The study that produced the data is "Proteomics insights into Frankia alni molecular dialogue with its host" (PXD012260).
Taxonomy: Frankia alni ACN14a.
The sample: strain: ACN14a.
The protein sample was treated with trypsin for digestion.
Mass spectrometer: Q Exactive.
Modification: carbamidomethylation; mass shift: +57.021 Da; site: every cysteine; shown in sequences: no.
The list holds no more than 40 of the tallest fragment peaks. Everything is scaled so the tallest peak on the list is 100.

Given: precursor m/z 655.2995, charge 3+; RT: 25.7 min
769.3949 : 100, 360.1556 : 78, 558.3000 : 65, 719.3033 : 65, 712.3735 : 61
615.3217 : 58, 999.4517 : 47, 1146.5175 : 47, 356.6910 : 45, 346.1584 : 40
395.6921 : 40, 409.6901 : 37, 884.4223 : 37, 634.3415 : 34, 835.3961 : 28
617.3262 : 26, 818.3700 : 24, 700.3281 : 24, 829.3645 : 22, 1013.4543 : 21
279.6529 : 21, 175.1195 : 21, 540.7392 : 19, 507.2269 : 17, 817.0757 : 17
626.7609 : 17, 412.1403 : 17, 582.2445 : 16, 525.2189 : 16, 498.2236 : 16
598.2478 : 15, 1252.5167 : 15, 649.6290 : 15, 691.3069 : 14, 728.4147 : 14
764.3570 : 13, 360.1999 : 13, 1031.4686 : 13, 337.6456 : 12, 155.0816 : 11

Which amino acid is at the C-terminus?
Arginine, i.e. R.

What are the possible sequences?
CGGHLGHVFDDGPGPTGQR
Estimated confidence: 99%
Competing matches: nothing close

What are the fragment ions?
155.0816: internal-GP; 175.1195: y1+; 279.6529: y5++; 356.6910: y7++; 360.1556: b7++; 360.1999: y3+; 409.6901: b8++; 412.1403: b4+; 525.2189: b5+; 540.7392: b10++; 558.3000: y5+; 582.2445: b6+; 598.2478: b11++; 615.3217: y6+; 626.7609: b12++; 649.6290: precursor-NH3+++; 691.3069: a7+; 712.3735: y7+; 719.3033: b7+; 769.3949: y8+; 818.3700: b8+; 884.4223: y9+; 999.4517: y10+; 1146.5175: y11+; 1252.5167: b12+

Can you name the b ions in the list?
b4, b5, b6, b7, b8, b10, b11 and b12.